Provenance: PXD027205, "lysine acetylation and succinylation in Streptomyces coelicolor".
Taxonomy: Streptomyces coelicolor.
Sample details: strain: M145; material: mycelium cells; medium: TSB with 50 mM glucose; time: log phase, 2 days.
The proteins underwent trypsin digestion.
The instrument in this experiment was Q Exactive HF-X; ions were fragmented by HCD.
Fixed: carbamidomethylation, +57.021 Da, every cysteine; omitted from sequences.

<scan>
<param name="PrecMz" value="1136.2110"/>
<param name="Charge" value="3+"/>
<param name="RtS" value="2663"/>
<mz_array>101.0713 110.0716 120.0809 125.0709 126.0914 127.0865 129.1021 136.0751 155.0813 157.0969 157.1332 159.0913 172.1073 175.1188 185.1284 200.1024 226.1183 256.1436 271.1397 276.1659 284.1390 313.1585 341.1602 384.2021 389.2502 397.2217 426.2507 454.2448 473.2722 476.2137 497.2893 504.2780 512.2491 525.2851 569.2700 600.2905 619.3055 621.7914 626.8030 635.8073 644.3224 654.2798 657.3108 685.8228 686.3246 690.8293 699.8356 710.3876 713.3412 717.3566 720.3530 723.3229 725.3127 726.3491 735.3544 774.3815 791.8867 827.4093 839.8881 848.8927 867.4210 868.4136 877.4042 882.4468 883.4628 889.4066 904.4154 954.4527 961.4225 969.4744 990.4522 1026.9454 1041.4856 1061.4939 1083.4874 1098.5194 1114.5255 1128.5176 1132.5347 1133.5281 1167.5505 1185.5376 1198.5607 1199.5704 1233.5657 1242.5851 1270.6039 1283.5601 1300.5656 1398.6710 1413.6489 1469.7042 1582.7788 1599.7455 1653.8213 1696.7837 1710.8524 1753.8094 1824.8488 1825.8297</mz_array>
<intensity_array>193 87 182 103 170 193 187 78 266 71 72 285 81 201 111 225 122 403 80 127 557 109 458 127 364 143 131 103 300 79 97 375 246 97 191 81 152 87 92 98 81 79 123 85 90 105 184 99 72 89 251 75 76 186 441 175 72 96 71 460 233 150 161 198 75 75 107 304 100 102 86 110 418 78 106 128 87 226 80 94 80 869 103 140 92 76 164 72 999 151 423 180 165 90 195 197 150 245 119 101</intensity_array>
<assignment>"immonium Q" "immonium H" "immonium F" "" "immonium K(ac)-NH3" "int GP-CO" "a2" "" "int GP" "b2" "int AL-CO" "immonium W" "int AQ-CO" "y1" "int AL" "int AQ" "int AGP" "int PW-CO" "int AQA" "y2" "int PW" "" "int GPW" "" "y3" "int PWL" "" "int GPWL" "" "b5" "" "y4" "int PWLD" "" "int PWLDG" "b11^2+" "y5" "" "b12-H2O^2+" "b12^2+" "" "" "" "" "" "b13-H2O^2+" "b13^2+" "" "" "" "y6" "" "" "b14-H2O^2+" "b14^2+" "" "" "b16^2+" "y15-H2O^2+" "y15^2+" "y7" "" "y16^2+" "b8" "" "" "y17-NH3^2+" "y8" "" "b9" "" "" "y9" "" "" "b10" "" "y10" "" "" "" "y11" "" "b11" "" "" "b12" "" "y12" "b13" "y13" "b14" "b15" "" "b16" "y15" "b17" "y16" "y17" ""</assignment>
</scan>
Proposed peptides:
* GVDGFVK(ac)HSETAQALAGPWLDGSSSFTDDLTR (confidence 99%)
PTMs: acetylation on K7
Monoisotopic mass: 3405.6113 Da
Precursor error: -0.0 ppm
Share of listed intensity explained: 78%
Cleavages seen: 25 of 31
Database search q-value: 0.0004
From protein: Secreted protein (SCO3286, Q9X878)
Location: 587-618
Order taken from the database: G1-V2, D3-F5, V6-H8, P18-W19